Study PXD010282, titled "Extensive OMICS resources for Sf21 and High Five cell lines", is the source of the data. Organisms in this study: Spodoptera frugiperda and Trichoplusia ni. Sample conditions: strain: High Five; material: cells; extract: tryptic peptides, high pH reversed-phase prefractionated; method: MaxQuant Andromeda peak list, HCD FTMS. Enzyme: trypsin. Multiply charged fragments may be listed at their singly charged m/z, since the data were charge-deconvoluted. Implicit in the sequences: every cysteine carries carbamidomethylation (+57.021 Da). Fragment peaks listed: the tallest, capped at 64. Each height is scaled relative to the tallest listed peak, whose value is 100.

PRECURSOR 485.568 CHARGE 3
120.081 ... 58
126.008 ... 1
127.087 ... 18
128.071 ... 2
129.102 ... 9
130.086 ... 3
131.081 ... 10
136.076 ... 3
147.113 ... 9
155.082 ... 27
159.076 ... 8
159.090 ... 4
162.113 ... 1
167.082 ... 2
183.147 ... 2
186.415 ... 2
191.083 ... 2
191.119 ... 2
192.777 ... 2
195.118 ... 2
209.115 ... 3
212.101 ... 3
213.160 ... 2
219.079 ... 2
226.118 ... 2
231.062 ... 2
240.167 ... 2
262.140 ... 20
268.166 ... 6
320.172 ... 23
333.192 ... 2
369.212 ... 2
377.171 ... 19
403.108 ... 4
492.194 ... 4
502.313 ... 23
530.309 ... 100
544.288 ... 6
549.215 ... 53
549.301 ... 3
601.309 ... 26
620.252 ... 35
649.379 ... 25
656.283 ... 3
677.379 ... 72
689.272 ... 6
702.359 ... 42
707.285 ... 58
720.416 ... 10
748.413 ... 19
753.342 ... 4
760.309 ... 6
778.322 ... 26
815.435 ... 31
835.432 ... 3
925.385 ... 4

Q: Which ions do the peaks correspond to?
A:
m/z 147.113: y(1) +K
m/z 262.140: y(2) +D
m/z 377.171: y(3) +D
m/z 492.194: y(4) +D
m/z 549.215: y(5) +G
m/z 620.252: y(6) +A
m/z 707.285: y(7) +S
m/z 778.322: y(8) +A
m/z 925.385: y(9) +F
m/z 320.172: b(2) +RY
m/z 209.115: b(3)++ +P
m/z 530.309: b(4) +L
m/z 677.379: b(5) +F
m/z 748.413: b(6) +A
m/z 129.102: y(1)-H2O
m/z 130.086: y(1)-NH3
m/z 689.272: y(7)-H2O
m/z 760.309: y(8)-H2O
m/z 502.313: a(4)
m/z 649.379: a(5)
m/z 720.416: a(6)
m/z 131.081: AS-CO internal
m/z 159.076: AS internal
m/z 231.062: DD internal
m/z 403.108: GDDD internal
m/z 120.081: F immonium
m/z 136.076: Y immonium

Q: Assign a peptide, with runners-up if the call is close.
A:
* RYPLFASAGDDDK (prob. 0.99)

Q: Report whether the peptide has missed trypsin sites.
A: Yes: after R1 (1 in all).

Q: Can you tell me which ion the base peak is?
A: At m/z 530.309 the ion is b(4), which denotes the first 4 residues (RYPL), charge 1+.